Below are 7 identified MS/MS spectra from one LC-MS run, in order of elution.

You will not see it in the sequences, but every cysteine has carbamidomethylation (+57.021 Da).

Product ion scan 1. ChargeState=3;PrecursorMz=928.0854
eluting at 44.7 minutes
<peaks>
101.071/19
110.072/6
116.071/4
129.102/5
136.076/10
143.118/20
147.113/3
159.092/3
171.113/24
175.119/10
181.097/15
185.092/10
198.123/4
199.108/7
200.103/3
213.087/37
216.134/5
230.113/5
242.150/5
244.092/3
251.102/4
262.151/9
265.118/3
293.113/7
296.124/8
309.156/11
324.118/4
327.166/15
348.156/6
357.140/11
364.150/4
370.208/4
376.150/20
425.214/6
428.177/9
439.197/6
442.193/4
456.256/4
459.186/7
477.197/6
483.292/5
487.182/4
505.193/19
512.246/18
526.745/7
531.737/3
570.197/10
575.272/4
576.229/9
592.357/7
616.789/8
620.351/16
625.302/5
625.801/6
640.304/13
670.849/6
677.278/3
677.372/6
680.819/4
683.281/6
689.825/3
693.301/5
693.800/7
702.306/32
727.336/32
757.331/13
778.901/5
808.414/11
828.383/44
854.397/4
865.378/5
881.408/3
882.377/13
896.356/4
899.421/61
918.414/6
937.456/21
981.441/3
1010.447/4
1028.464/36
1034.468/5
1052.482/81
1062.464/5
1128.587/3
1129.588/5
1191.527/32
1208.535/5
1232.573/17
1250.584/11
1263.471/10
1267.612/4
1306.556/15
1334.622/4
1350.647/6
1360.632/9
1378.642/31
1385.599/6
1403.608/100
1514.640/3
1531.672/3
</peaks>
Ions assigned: y1 +R (175.119); y2 +S (262.151); y3 +Y (425.214); y4 +S (512.246); y5 +Q (640.304); y6 +S (727.336); y7 +T (828.383); y8 +A (899.421); y9 +E (1028.464); y10 +Y (1191.527); y11 +D (1306.556); y12 +P (1403.608); y12²⁺ (702.306); y13 +Q (1531.672); y15²⁺ +PT (865.378); b2 +AV (171.113); b3 +A (242.150); b4 +Q (370.208); b5 +L (483.292); b6 +H (620.351); b7 +G (677.372); b8 +M (808.414); b9 +E (937.456); b10 +D (1052.482); b10²⁺ (526.745); b11²⁺ +P (575.272); b12 +T (1250.584); b12²⁺ (625.801); b13 +Q (1378.642); b13²⁺ (689.825); y8-H2O (881.408); y9-H2O (1010.447); y12-H2O (1385.599); y12-H2O²⁺ (693.301); y12-NH3²⁺ (693.800); y13-NH3 (1514.640); y13-H2O²⁺ (757.331); b10-H2O (1034.468); b12-H2O (1232.573); b12-H2O²⁺ (616.789); b13-H2O (1360.632); b13-H2O²⁺ (680.819); b20-H2O²⁺ (1062.464); a2 (143.118); a6 (592.357); a13 (1350.647); int PT-H2O (181.097); int DP-CO (185.092); int PT (199.108); int AQ (200.103); int DP (213.087); int TQ (230.113); int SY (251.102); int YE-CO (265.118); int YE (293.113); int PTQ-H2O (309.156); int PTQ (327.166); int YEA (364.150); int PDY (376.150); int DPTQ (442.193); int PDYE (505.193); int PDYEA (576.229); int PDYEAT (677.278); imm Q (101.071); imm H (110.072); imm Y (136.076)
Proposed peptide: AVAQLHGMEDPTQPDYEATSQSYSR via the M+1 peak (0.90)
PTMs: none | Matched intensity: 84% | Bond coverage: 23 of 24

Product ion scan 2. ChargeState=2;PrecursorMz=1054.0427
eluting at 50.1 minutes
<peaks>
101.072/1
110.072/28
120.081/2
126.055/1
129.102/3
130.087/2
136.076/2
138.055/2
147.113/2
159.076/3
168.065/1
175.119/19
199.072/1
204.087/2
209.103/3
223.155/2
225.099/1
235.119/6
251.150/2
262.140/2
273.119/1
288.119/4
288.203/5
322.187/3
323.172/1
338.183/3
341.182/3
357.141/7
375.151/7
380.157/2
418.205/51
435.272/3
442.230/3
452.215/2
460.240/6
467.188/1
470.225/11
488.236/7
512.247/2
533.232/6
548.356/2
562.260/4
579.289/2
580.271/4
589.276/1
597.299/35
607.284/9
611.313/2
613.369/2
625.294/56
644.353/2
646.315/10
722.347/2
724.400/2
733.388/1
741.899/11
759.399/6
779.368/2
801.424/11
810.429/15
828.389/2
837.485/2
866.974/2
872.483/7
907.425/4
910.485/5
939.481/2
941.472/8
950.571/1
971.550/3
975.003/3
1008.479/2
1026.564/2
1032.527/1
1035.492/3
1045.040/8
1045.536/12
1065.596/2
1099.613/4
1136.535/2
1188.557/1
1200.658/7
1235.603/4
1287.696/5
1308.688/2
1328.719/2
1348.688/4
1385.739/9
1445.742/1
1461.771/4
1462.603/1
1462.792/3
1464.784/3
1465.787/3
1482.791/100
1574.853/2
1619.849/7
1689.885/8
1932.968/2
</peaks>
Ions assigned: y1 +R (175.119); y4 +GAD (418.205); y5 +D (533.232); y6 +I (646.315); y7 +I (759.399); y8 +L (872.483); y9 +V (971.550); y10 +Q (1099.613); y11 +T (1200.658); y12 +Q (1328.719); y13 +G (1385.739); y14 +P (1482.791); y14²⁺ (741.899); y15 +H (1619.849); y15²⁺ (810.429); y16²⁺ +L (866.974); y17²⁺ +S (910.485); y18²⁺ +E (975.003); b2 +SA (159.076); b3 +E (288.119); b4 +S (375.151); b5 +L (488.236); b6 +H (625.294); b7 +P (722.347); b8 +G (779.368); b9 +Q (907.425); b10 +T (1008.479); b11 +Q (1136.535); b12 +V (1235.603); b13 +L (1348.688); b14 +I (1461.771); b15 +I (1574.853); b16 +D (1689.885); b19 +GAD (1932.968); y2-NH3 (273.119); y14-H2O (1464.784); y14-NH3²⁺ (733.388); y15-H2O²⁺ (801.424); b4-H2O (357.141); b5-H2O (470.225); b6-H2O (607.284); a5 (460.240); a6 (597.299); p-H2O²⁺ (1045.040); p-NH3²⁺ (1045.536); int LH-CO (223.155); int HP (235.119); int LH (251.150); int SLH (338.183); int PGQTQ (512.247); int PGQTQV (611.313); imm Q (101.072); imm H (110.072); y14-H2O isotope (1465.787)
Proposed peptide: SAESLHPGQTQVLIIDGADR (0.99)
PTMs: none | Matched intensity: 83% | Bond coverage: 16 of 19

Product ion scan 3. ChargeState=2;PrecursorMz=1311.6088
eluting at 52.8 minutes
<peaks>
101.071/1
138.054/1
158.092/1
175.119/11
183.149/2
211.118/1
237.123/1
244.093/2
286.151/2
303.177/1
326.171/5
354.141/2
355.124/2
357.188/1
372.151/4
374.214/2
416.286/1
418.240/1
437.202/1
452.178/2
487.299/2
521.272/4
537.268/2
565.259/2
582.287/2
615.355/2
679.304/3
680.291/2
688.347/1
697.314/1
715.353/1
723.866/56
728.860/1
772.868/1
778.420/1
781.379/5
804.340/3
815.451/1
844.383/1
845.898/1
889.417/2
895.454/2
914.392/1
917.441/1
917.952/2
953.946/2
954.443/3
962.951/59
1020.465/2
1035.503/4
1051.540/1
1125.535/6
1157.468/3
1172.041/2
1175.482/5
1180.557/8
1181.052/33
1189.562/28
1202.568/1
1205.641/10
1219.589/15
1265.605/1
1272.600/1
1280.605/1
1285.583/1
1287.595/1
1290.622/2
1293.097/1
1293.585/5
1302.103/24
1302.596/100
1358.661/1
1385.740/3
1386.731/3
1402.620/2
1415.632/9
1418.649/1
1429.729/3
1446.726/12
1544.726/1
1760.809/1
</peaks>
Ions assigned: y1 +R (175.119); y2 +Q (303.177); y3 +A (374.214); y4 +L (487.299); y5 +Q (615.355); y6 +Y (778.420); y8 +PC (1035.503); y10 +PS (1219.589); y11²⁺ +R (688.347); y12 +A (1446.726); y12²⁺ (723.866); y13²⁺ +D (781.379); y14²⁺ +E (845.898); y15²⁺ +S (889.417); y16²⁺ +F (962.951); y17²⁺ +D (1020.465); y19²⁺ +PI (1125.535); y20²⁺ +Q (1189.562); b2 +QD (244.093); b3 +Q (372.151); b5 +PI (582.287); b6 +D (697.314); b7 +F (844.383); b10 +SED (1175.482); b12 +AR (1402.620); y1-NH3 (158.092); y2-NH3 (286.151); y3-NH3 (357.188); y10-NH3 (1202.568); y11-NH3 (1358.661); y12-NH3²⁺ (715.353); y13-NH3 (1544.726); y13-NH3²⁺ (772.868); y15-NH3 (1760.809); y16-H2O²⁺ (953.946); y16-NH3²⁺ (954.443); y20-H2O²⁺ (1180.557); y20-NH3²⁺ (1181.052); b3-H2O (354.141); b3-NH3 (355.124); b4-NH3 (452.178); b5-NH3 (565.259); b6-H2O (679.304); b6-NH3 (680.291); b8-NH3 (914.392); b10-H2O (1157.468); a1 (101.071); p-H2O²⁺ (1302.103); p-NH3²⁺ (1302.596); int PID (326.171)
Proposed peptide: QDQPIDFSEDARPSPCYQLAQR via the M+1 peak (0.90)
PTMs: only the fixed ones | Matched intensity: 86% | Bond coverage: 17 of 21

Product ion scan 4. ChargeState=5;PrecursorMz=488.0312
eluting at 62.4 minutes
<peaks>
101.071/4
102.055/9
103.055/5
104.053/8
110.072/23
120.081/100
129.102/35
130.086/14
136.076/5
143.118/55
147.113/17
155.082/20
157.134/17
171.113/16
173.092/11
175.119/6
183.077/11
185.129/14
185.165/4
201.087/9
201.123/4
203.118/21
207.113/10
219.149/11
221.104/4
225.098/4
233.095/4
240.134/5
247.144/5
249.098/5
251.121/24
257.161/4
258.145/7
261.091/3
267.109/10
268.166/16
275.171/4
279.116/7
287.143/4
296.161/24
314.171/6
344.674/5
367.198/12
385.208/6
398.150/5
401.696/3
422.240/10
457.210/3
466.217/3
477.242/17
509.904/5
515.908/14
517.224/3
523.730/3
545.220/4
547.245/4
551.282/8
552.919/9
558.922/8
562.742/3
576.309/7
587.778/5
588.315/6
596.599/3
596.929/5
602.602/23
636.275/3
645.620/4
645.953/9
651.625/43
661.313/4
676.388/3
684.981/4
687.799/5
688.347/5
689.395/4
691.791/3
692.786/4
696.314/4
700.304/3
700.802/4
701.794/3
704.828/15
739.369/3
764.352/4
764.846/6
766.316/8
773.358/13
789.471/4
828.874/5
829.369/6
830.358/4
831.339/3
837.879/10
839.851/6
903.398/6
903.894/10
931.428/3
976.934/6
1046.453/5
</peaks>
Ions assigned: y1 +K (147.113); y2 +Q (275.171); y3 +F (422.240); y4 +E (551.282); y5 +H (688.347); y5²⁺ (344.674); y6²⁺ +N (401.696); y7 +E (931.428); y7²⁺ (466.217); y8 +D (1046.453); y8²⁺ (523.730); y9²⁺ +K (587.778); y10²⁺ +F (661.313); y11²⁺ +S (704.828); y12²⁺ +H (773.358); y12³⁺ (515.908); y13²⁺ +E (837.879); y13³⁺ (558.922); y14²⁺ +M (903.398); y14³⁺ (602.602); y15²⁺ +F (976.934); y15³⁺ (651.625); b2 +EA (201.087); b3 +I (314.171); b4 +A (385.208); y1-H2O (129.102); y1-NH3 (130.086); y2-H2O (257.161); y2-NH3 (258.145); y7-H2O²⁺ (457.210); y11-NH3²⁺ (696.314); y12-H2O²⁺ (764.352); y12-NH3²⁺ (764.846); y13-H2O²⁺ (828.874); y13-NH3²⁺ (829.369); b2-H2O (183.077); b3-H2O (296.161); b4-H2O (367.198); a1 (102.055); a2 (173.092); int AV-CO (143.118); int AI-CO (157.134); int AV (171.113); int AI (185.129); int VF-CO (219.149); int HS (225.098); int ME-CO (233.095); int VF (247.144); int EH-H2O (249.098); int FM-CO (251.121); int ME (261.091); int EH (267.109); int FM (279.116); int MEH (398.150); int FMEH (545.220); imm Q (101.071); imm M (104.053); imm H (110.072); imm F (120.081); y14²⁺ isotope (903.894)
Proposed peptide: EAIAVFMEHSFKDENHEFQK (0.99)
PTMs: none | Matched intensity: 75% | Bond coverage: 18 of 19

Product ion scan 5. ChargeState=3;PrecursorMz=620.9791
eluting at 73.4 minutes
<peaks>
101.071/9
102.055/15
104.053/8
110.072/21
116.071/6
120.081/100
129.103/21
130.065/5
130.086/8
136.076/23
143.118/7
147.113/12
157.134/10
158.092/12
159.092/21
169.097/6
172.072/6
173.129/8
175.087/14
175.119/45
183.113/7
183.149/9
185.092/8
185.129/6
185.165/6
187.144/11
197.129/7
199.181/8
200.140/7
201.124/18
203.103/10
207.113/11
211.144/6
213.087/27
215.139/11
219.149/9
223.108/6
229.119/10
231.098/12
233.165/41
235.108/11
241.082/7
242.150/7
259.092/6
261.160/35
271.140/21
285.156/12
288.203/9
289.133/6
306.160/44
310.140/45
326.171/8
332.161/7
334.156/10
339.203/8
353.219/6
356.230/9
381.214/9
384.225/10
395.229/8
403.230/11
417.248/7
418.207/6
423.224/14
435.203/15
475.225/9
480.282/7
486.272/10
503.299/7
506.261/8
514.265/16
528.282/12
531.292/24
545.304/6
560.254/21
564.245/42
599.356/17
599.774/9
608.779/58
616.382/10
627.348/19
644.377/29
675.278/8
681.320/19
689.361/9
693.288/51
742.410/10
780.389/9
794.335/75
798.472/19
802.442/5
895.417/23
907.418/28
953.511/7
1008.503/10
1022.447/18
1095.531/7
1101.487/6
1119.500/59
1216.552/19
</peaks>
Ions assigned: y1 +R (175.119); y2 +M (306.160); y3 +E (435.203); y4 +E (564.245); y5 +E (693.288); y6 +T (794.335); y7 +I (907.418); y8 +D (1022.447); y9 +P (1119.500); y9²⁺ (560.254); y10 +P (1216.552); y10²⁺ (608.779); b2 +LF (261.160); b4 +VG (417.248); b5 +N (531.292); b6 +L (644.377); b9 +PPD (953.511); y1-NH3 (158.092); y2-NH3 (289.133); y5-H2O (675.278); y9-H2O (1101.487); y10-H2O²⁺ (599.774); b5-NH3 (514.265); b6-NH3 (627.348); a2 (233.165); a5 (503.299); a6 (616.382); int GN (172.072); int LP-CO (183.149); int PD-CO (185.092); int IT-CO (187.144); int IT-H2O (197.129); int DI-CO (201.124); int TE-CO (203.103); int LP (211.144); int PD (213.087); int IT (215.139); int DI (229.119); int TE (231.098); int EE-H2O (241.082); int EE (259.092); int VGN (271.140); int GNL (285.156); int PPD (310.140); int PDI (326.171); int VGNL (384.225); int FVGN (418.207); int LPPD (423.224); imm E (102.055); imm M (104.053); imm F (120.081)
Proposed peptide: LFVGNLPPDITEEEMR via the M+1 peak (0.90)
PTMs: none | Matched intensity: 68% | Bond coverage: 13 of 15

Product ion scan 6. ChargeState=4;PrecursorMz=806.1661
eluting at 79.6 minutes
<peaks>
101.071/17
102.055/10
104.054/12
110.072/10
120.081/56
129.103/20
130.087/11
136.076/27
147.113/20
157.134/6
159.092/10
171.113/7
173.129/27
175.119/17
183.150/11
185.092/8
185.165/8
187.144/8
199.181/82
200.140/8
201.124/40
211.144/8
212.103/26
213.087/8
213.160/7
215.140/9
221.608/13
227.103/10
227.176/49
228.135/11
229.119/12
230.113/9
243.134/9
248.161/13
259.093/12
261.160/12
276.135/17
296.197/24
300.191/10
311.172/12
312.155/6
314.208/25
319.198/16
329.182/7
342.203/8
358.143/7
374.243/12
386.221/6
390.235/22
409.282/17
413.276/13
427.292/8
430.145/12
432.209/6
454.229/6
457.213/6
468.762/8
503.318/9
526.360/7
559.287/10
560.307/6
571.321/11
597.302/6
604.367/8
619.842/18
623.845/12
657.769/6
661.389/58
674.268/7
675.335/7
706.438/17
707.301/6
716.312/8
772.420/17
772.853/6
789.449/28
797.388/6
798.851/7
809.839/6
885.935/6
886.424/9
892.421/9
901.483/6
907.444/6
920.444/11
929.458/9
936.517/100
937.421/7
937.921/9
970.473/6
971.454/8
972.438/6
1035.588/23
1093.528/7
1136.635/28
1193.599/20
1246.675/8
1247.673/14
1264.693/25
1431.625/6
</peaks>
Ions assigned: y1 +K (147.113); y2 +T (248.161); y3 +A (319.198); y4 +A (390.235); y5 +L (503.318); y6 +T (604.367); y7 +G (661.389); y8 +Q (789.449); y9 +F (936.517); y9²⁺ (468.762); y10 +V (1035.588); y11 +T (1136.635); y12 +Q (1264.693); b2 +LL (227.176); b3 +S (314.208); b4 +L (427.292); b5 +V (526.360); b17²⁺ (885.935); b18²⁺ +S (929.458); y1-H2O (129.103); y1-NH3 (130.087); y8-NH3 (772.420); y8-H2O²⁺ (386.221); y11-NH3²⁺ (560.307); y12-H2O (1246.675); y12-NH3 (1247.673); y12-H2O²⁺ (623.845); b3-H2O (296.197); b4-H2O (409.282); b18-H2O²⁺ (920.444); b19-NH3²⁺ (970.473); a2 (199.181); int LS-CO (173.129); int LV-CO (185.165); int TL-CO (187.144); int VQ-CO (200.140); int LS (201.124); int QT-H2O (212.103); int LV (213.160); int TL (215.140); int VQ (228.135); int QT (230.113); int FQ (276.135); int SLV (300.191); int VQT-H2O (311.172); int VQT (329.182); int LSLV (413.276); int GQRD (457.213); imm Q (101.071); imm E (102.055); imm F (120.081)
Proposed peptide: LLSLVDSAGQRDETGNNSVQTVFQGTLAATK via the M+1 peak (0.90)
PTMs: none | Matched intensity: 68% | Bond coverage: 18 of 30

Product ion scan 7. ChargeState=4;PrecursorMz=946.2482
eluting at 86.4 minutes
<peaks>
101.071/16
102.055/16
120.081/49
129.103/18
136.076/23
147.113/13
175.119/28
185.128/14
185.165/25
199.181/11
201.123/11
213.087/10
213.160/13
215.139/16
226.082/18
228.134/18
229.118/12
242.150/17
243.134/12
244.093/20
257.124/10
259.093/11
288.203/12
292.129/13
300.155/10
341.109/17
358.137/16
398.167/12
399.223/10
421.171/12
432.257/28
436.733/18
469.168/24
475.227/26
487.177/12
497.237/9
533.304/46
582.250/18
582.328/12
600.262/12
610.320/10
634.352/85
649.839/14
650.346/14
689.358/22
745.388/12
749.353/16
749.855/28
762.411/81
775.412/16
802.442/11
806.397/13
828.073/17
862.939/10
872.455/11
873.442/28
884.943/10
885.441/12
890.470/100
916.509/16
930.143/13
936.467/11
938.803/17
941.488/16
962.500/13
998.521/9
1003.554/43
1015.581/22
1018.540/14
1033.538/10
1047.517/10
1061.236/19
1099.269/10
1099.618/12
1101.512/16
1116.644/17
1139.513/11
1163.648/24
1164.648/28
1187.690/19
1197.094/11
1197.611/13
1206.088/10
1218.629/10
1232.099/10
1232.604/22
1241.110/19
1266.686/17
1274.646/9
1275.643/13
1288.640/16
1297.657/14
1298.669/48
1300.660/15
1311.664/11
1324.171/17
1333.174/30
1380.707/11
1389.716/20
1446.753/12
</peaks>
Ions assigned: y1 +R (175.119); y2 +L (288.203); y4 +GS (432.257); y5 +T (533.304); y6 +T (634.352); y7 +Q (762.411); y8 +Q (890.470); y9 +L (1003.554); y10 +L (1116.644); y23²⁺ (1266.686); y29³⁺ (1061.236); b2 +EN (244.093); b4 +DQ (487.177); b5 +I (600.262); b22²⁺ (1241.110); b23²⁺ +I (1297.657); b24²⁺ +A (1333.174); b25²⁺ +L (1389.716); y7-NH3 (745.388); y8-H2O (872.455); y8-NH3 (873.442); y8-H2O²⁺ (436.733); y10-NH3 (1099.618); b2-H2O (226.082); b3-H2O (341.109); b4-H2O (469.168); b5-H2O (582.250); b22-H2O²⁺ (1232.099); b23-H2O²⁺ (1288.640); b24-H2O²⁺ (1324.171); b25-H2O²⁺ (1380.707); a1 (102.055); p-H2O⁴⁺ (941.488); int LA (185.128); int IS (201.123); int IN (228.134); int LD (229.118); int QI (242.150); int QQ (257.124); int NDQ (358.137); imm Q (101.071); b22-H2O²⁺ isotope (1232.604)
Proposed peptide: ENDQILAINHTPLDQNISHQQAIALLQQTTGSLR via the M+1 peak (0.90)
PTMs: none | Matched intensity: 52% | Bond coverage: 15 of 33

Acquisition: Material from Homo sapiens was analysed. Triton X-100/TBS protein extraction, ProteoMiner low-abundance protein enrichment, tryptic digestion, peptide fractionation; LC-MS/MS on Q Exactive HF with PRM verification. Recorded for this sample: material: kidney tissue; method: LC-MS/MS, Q Exactive HF. The digesting enzyme was trypsin. Ions fragmented via HCD.